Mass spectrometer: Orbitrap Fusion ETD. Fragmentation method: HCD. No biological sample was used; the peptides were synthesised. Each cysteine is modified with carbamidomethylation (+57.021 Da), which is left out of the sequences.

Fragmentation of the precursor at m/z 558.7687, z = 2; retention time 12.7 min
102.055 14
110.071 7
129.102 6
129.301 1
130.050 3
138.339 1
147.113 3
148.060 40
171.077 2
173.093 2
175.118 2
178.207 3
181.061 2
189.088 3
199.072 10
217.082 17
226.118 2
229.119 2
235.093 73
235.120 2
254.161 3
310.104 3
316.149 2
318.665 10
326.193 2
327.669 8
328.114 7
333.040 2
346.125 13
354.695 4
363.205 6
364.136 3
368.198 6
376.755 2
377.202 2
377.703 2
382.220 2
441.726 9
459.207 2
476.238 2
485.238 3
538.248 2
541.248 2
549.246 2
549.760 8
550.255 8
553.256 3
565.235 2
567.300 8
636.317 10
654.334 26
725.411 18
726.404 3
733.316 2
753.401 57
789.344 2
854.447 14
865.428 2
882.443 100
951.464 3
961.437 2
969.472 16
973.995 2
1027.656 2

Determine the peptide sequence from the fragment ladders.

At charge 2+, a precursor m/z of 558.7687 gives a neutral mass of 1115.523 Da.

y ladder, read from the C-terminal end, beginning with water plus a proton (19.018):
y1 148.060: +129.042 = E
y2 235.093: +87.033 = S
y3 364.136: +129.043 = E
Delta (MH+ - last y): 752.39 = a gap (residues unknown)

b ions, from the N-terminus, starting at a proton (1.007):
b2 254.161: +253.154 = possibly P + R (order not shown)
b3 382.220: +128.059 = Q
b5 567.300: +185.080 = possibly A + N, or G + Q (order not shown)
b6 654.334: +87.034 = S
b7 753.401: +99.067 = V
b8 882.443: +129.042 = E
b9 969.472: +87.029 = S
Last b ion to MH+ minus water: 129.05 = E

These singly charged ions give only part of the sequence: [253.154 Da]Q[185.080 Da]SVESE.

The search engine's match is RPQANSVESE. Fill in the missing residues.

253.154 Da is RP, whose residues add up to 253.154.
185.080 Da is AN, whose residues add up to 185.080.
The whole peptide comes to 1115.521 Da, against 1115.523 measured.

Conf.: 0.99
Annotated peaks: 102.055 -> immonium E, 130.050 -> y(1)-H2O, 148.060 -> y(1), 217.082 -> y(2)-H2O, 226.118 -> internal-PQ, 229.119 -> internal-VE, 235.093 -> y(2), 254.161 -> b(2), 316.149 -> internal-SVE, 318.665 -> b(6)-H2O^2, 327.669 -> b(6)^2, 346.125 -> y(3)-H2O, 364.136 -> y(3), 368.198 -> b(7)-H2O^2, 377.202 -> b(7)^2, 382.220 -> b(3), 441.726 -> b(8)^2, 476.238 -> b(9)-H2O^2, 485.238 -> b(9)^2, 549.760 -> precursor-H2O^2, 550.255 -> precursor-H2O^2 M+1, 567.300 -> b(5), 636.317 -> b(6)-H2O, 654.334 -> b(6), 725.411 -> a(7), 726.404 -> a(7) M+1, 753.401 -> b(7), 854.447 -> a(8), 882.443 -> b(8), 951.464 -> b(9)-H2O, 969.472 -> b(9)